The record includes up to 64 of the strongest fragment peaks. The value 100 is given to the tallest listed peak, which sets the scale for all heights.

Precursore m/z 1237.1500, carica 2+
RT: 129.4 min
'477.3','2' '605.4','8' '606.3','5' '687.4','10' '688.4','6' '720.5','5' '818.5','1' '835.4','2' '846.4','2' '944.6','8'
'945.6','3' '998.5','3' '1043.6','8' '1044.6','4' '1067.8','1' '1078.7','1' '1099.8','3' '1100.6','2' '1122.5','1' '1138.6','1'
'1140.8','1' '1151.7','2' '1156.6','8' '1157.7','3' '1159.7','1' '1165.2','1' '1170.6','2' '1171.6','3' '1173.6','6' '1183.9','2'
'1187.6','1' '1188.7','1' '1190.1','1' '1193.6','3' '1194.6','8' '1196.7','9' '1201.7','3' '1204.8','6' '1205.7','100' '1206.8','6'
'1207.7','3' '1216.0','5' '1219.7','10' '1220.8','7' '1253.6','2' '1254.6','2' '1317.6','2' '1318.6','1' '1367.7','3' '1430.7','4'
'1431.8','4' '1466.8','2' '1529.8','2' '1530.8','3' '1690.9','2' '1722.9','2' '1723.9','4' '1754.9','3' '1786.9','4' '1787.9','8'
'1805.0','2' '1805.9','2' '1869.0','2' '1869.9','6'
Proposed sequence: [TMT6plex]-TIQDGTVVLM[Oxidation]ATYDDGATK[TMT6plex] (0.99)
PTMs: a TMT 6/10/11-plex tag on the N-terminus, oxidation on M10 and a TMT 6/10/11-plex tag on K19 | Precursor error: +1.3 ppm | Intensity explained: 27% | Organism: Mus musculus | Precursor neutral mass: 2472.285 Da | Order taken from the database: T1-D4, G5-V7, A11-T12, Y13-D14, G16-A17, T18-K19
Assigned peaks:
687.4 b4
944.6 b7
605.4 y4
1043.6 b8
1156.6 b9
688.4 b4 isotope
720.5 y5
1786.9 y15
1430.7 y11
1044.6 b8 isotope
1431.8 y11 isotope
1157.7 b9 isotope
945.6 b7 isotope
998.5 y7
1529.8 y12
1170.6 y9
477.3 y2
1317.6 y10
1869.0 b15
1318.6 y10 isotope

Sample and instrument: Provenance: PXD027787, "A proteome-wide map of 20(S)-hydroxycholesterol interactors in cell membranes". Material from Mus musculus was analysed. Conditions of this sample: strain: NIH3T3; material: cell lysate; extract: biotinylated 20(S)-hydroxycholesterol probe pulldown; method: TMT6plex labelling, real-time search. The digesting enzyme was trypsin. Spectra were acquired by CID fragmentation. Fragment masses are of low resolution, good to about 0.5 m/z.